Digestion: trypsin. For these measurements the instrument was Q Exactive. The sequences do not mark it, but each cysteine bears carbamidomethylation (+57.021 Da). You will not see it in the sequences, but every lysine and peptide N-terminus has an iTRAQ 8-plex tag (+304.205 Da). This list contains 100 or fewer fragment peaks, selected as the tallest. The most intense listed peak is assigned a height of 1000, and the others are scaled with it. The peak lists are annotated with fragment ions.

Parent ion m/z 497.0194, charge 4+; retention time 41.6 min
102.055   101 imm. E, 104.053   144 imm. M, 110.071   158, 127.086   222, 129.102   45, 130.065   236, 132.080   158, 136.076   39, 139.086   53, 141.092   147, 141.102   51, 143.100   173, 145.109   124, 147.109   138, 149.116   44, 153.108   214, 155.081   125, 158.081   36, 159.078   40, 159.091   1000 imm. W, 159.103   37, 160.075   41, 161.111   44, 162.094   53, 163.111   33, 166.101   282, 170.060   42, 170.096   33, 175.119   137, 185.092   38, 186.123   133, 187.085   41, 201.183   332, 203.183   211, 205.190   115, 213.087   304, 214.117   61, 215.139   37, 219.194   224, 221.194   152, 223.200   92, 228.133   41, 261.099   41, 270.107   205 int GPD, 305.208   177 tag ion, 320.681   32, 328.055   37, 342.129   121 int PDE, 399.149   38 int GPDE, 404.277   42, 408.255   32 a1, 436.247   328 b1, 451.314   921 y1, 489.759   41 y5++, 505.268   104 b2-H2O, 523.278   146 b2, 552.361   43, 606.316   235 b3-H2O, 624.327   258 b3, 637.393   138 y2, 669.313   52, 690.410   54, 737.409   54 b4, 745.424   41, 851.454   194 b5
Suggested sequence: MSTLNVGPDEWK
Estimated probability: 0.99
Elemental formula: C74[13C]14H141N21[15N]2O26S; Calculated monoisotopic mass: 1984.0549 Da; Error: -3.2 ppm; Matched intensity: 47%; Observed mass: 1984.048 Da